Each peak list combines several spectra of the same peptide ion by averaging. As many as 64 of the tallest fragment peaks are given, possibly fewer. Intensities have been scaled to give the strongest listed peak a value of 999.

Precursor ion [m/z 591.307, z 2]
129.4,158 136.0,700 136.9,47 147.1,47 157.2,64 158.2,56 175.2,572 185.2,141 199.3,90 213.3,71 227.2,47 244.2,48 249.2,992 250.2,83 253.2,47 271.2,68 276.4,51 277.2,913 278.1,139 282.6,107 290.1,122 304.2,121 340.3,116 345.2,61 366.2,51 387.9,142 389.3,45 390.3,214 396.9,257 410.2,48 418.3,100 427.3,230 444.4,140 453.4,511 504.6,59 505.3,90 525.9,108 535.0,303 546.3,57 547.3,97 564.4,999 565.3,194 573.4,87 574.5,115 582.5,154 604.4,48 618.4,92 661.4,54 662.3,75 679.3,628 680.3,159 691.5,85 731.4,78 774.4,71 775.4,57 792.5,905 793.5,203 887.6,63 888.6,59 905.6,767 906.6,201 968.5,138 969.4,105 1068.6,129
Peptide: LYILDHHDR [very high, 99%]
Formula: C53H80N16O15
Calculated mass: 1180.5989 Da
Share of listed intensity explained: 81%
Backbone bonds with an ion: 8 of 8
Order not shown by the fragments: none
Peak identities: [(564.4, "y4"), (249.2, "a2"), (277.2, "b2"), (792.5, "y6"), (905.6, "y7"), (136.0, "immonium Y"), (679.3, "y5"), (175.2, "y1"), (453.4, "y7++"), (535.0, "y8++"), (396.9, "y6++"), (427.3, "y3"), (390.3, "b3"), (793.5, "y6 isotope"), (906.6, "y7 isotope"), (565.3, "y4 isotope"), (680.3, "y5 isotope"), (582.5, "p-H2O++"), (387.9, "y6-H2O++"), (444.4, "y7-H2O++"), (1068.6, "y8"), (290.1, "y2"), (340.3, "y5++"), (525.9, "y8-H2O++"), (282.6, "y4++"), (547.3, "y4-NH3"), (618.4, "b5"), (662.3, "y5-NH3"), (774.4, "y6-H2O"), (157.2, "y1-H2O"), (887.6, "y7-H2O"), (546.3, "y4-H2O"), (661.4, "y5-H2O"), (410.2, "y3-NH3")]

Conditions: The sample was obtained from Zea mays. The peptide ions were fragmented by HCD. Expect fragment mass errors of up to 0.5 m/z.